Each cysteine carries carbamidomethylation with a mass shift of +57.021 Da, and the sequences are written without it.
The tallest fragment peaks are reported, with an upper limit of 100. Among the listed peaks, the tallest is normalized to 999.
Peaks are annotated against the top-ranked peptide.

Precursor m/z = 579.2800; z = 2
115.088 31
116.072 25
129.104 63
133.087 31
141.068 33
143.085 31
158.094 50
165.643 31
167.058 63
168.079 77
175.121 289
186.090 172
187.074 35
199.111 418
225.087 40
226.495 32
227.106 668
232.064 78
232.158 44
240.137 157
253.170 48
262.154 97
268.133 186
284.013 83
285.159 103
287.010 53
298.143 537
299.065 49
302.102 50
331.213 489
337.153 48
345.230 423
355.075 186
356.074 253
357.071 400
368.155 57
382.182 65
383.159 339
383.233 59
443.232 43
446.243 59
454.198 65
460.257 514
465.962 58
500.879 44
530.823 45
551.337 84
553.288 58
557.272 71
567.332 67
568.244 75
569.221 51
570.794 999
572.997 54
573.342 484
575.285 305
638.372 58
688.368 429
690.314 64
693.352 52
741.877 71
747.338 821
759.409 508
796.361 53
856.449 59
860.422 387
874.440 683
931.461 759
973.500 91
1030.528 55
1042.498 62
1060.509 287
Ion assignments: y1+ +R at 175.121; y3+ +GV at 331.213; y4+ +D at 446.243; y5+ +E at 575.285; y6+ +D at 690.314; y7+ +G at 747.338; y8+ +L at 860.422; y9+ +A at 931.461; y10+ +E at 1060.509; b2+ +PE at 227.106; b3+ +A at 298.143; y1-NH3+ at 158.094; y5-H2O+ at 557.272; y10-H2O+ at 1042.498; a2+ at 199.111; int GDE at 302.102
Suggested sequence: PEALGDEDGVR
Reliability: high
Competing matches: nothing close
Mods: none
Elemental formula: C47H76N14O20
Calculated mass: 1156.5360 Da
Precursor error: +8.1 ppm
Intensity explained: 40%
Cleavages seen: 9 of 10
Neutral mass: 1156.545 Da
Order not shown by the fragments: G9-V10

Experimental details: Species of origin: Homo sapiens. MS2 fragmentation method: HCD.